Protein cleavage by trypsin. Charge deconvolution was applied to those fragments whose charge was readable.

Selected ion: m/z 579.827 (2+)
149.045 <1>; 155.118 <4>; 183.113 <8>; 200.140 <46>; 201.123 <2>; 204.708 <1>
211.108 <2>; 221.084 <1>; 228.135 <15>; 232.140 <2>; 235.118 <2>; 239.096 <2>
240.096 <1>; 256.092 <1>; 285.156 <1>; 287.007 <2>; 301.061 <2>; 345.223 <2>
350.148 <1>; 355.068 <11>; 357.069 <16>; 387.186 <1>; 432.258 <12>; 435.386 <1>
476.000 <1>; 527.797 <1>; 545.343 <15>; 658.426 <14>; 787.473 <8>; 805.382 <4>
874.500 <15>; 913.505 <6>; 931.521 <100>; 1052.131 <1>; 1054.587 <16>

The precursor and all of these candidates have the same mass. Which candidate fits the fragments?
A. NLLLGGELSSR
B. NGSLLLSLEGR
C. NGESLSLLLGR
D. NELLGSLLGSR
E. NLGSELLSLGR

NLGSELLSLGR, candidate E. Matched b and y fragment ions: 2 for A, 2 for B, 3 for C, 2 for D and 10 for E.

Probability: 0.99
Annotation: y9 (931.521), a2 (200.140), y5 (545.343), b2 (228.135), y8 (874.500), y6 (658.426), y4 (432.258), int LS-18 (183.113), y7 (787.473), y9-18 (913.505), y3 (345.223), b2-17 (211.108), int LS (201.123), y2 (232.140), int LGSE (387.186), b3 (285.156)